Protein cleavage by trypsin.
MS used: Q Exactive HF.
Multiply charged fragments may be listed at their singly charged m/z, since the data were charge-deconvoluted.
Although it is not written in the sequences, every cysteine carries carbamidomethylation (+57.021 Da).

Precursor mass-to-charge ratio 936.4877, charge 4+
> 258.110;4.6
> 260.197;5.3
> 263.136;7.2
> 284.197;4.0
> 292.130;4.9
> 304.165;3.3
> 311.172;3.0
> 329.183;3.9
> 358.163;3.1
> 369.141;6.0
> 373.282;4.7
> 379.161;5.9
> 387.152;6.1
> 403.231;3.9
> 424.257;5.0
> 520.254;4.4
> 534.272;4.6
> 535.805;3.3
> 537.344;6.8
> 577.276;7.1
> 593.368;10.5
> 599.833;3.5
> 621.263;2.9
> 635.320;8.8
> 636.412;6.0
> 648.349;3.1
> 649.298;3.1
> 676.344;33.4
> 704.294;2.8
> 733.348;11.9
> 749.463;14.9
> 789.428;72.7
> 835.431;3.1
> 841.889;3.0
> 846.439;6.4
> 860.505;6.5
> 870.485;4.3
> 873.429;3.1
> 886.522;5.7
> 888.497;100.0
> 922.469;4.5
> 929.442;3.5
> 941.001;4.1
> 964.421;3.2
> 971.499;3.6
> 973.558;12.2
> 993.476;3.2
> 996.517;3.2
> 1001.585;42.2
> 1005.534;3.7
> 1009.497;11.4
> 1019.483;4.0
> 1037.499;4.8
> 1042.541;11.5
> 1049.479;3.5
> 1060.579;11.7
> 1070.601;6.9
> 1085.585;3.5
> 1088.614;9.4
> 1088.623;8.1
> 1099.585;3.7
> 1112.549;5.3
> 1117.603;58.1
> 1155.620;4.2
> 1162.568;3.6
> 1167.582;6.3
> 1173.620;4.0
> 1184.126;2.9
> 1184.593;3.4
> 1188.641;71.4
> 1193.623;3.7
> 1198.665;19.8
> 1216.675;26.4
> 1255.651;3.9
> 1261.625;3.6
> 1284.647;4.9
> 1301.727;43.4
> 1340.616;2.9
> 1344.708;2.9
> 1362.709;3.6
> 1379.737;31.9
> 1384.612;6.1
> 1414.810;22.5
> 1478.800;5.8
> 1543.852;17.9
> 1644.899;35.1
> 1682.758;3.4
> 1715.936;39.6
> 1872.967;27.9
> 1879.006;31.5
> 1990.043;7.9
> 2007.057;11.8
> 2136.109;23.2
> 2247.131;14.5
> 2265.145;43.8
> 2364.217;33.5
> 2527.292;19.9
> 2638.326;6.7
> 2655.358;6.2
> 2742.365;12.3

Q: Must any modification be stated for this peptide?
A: Nope.

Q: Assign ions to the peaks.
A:
internal-EQ	258.11
y(2)	260.20
internal-QY	292.13
internal-LSQ-H2O	311.17
internal-LSQ	329.18
internal-VEE	358.16
internal-EEQ-H2O	369.14
y(3)	373.28
internal-SQY	379.16
internal-EEQ	387.15
internal-PGLGV	424.26
b(5)	520.25
b(11)-H2O²⁺	535.81
internal-PGLGVL	537.34
b(6)	577.28
y(5)	593.37
b(12)-H2O²⁺	599.83
a(7)	648.35
b(7)	676.34
y(7)	749.46
b(8)	789.43
a(9)	860.51
b(9)-H2O	870.49
y(8)	886.52
b(9)	888.50
y(9)	973.56
b(10)	1001.59
y(10)	1060.58
b(11)-H2O	1070.60
b(11)	1088.61
y(11)-H2O	1099.59
y(11)	1117.60
y(12)	1188.64
b(12)-H2O	1198.67
b(12)	1216.68
y(13)	1301.73
b(13)-NH3	1362.71
b(13)	1379.74
y(14)	1414.81
b(14)	1478.80
y(15)	1543.85
y(16)	1644.90
y(17)	1715.94
y(18)	1879.01
y(19)-NH3	1990.04
y(19)	2007.06
y(20)	2136.11
y(21)-H2O	2247.13
y(21)	2265.15
y(22)	2364.22
y(23)	2527.29
y(24)-NH3	2638.33
y(24)	2655.36
y(25)	2742.37

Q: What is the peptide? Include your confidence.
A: DHPGLGVLVLSQYVEEQYATELLAGSSHGVGYLLK
Est. probability: 0.90
Runners-up: HDPGLGVLVLSQYVEEQYATELLAGSSHGVGYLLK - 0.05
Two adjacent residues could be the other way round.

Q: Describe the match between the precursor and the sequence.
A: From the calculated m/z, 936.4886, an error of -1.0 ppm follows.